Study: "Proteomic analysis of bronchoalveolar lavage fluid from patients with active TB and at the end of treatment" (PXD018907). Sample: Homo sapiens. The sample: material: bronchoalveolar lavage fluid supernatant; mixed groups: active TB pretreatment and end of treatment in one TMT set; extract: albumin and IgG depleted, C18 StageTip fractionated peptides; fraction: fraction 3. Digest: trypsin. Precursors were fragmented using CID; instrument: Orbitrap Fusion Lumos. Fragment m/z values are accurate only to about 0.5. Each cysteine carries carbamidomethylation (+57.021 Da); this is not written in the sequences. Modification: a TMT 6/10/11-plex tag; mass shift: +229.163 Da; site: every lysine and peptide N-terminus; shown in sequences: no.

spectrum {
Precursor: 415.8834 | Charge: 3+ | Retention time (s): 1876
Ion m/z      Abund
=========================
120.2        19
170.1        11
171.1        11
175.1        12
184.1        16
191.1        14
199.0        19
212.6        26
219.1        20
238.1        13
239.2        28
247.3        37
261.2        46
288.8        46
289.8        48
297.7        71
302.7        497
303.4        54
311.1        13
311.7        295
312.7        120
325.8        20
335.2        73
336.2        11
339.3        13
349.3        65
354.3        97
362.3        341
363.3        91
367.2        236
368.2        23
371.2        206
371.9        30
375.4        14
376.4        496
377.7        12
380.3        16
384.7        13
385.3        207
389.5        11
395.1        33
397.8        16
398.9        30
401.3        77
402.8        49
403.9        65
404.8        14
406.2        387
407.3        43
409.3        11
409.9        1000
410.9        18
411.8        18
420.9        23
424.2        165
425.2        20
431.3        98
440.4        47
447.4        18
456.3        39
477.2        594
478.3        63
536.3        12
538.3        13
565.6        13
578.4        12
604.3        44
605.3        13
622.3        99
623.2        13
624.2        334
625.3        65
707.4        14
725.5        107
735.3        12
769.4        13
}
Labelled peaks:
ion	m/z
y2 +CR	335.2
y3 +A	406.2
y4 +A	477.2
y4 2+	239.2
y5 +F	624.2
y6 +T	725.5
y8 2+ +GP	440.4
b1 +H	367.2
b2 +G	424.2
b3 2+ +P	261.2
b4 +T	622.3
b4 2+	311.7
b5 2+ +F	385.3
b6 2+ +A	420.9
b7 2+ +A	456.3
y6-H2O 2+	354.3
y8-H2O 2+	431.3
b4-H2O	604.3
b4-H2O 2+	302.7
b5-H2O 2+	376.4
parent-H2O 3+	409.9
b1 M+1	368.2
y3 M+1	407.3
b2 M+1	425.2
y4 M+1	478.3
b4-H2O M+1	605.3
b4 M+1	623.2
y5 M+1	625.3
Sequence: HGPTFAACR (high, 99%)
Modifications: only the fixed ones | Monoisotopic mass: 1244.6287 Da | Precursor mass error: -0.3 ppm | Intensity explained: 74% | Bonds covered: 7 of 8 | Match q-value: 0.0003 | Residues the ladder does not order: C8-R9